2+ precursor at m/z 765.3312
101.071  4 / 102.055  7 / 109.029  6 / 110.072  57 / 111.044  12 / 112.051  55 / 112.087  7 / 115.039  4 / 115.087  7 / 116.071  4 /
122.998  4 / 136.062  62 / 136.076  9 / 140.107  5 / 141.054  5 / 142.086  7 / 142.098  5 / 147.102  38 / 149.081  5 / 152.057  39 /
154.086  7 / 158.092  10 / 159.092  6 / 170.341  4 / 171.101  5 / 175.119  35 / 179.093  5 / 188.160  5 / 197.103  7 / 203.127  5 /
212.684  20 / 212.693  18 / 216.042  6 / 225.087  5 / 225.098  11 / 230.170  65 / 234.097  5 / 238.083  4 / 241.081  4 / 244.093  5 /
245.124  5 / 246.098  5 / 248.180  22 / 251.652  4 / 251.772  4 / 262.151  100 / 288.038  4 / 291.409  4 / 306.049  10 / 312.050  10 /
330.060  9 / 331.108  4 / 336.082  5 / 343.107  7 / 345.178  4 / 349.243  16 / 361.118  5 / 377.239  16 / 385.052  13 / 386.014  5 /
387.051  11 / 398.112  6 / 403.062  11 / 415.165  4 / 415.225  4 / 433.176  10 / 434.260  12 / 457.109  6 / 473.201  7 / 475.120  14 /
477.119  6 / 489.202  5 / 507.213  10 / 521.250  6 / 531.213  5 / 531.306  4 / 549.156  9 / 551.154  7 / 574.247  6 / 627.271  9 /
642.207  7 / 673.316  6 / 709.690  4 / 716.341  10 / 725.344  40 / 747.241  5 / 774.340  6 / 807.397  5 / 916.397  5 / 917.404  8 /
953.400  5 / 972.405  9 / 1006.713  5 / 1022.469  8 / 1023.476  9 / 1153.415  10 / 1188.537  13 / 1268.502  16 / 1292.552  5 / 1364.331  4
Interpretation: (+229.16)-FGPY(+79.97)ESYDSR
Estimated probability: 99%
Theoretical neutral mass: 1528.6438 Da
Bonds covered: 7 of 9
Stretches of unproven order: S6-D8
Labelled peaks:
immonium E	102.055
immonium R-NH3	112.087
immonium Y	136.076
y1-NH3	158.092
y1	175.119
immonium Y(ph)	216.042
whole tag	230.170
y2-NH3	245.124
y2	262.151
a1	349.243
b1	377.239
int(GPY(+79.97))	398.112
b2	434.260
b3	531.306
y5	627.271
prec-H3PO4++	716.341
b4	774.340
b6-H2O	972.405
y9	1153.415
b8	1268.502

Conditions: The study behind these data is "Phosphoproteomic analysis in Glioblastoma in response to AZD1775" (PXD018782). In terms of species, the sample is from Homo sapiens. The sample: strain: patient-derived xenograft line GBM22; material: glioblastoma xenograft tumour tissue; health: glioblastoma; method: TMT6plex labelling. The enzyme used for digestion was trypsin. Precursors were fragmented using HCD.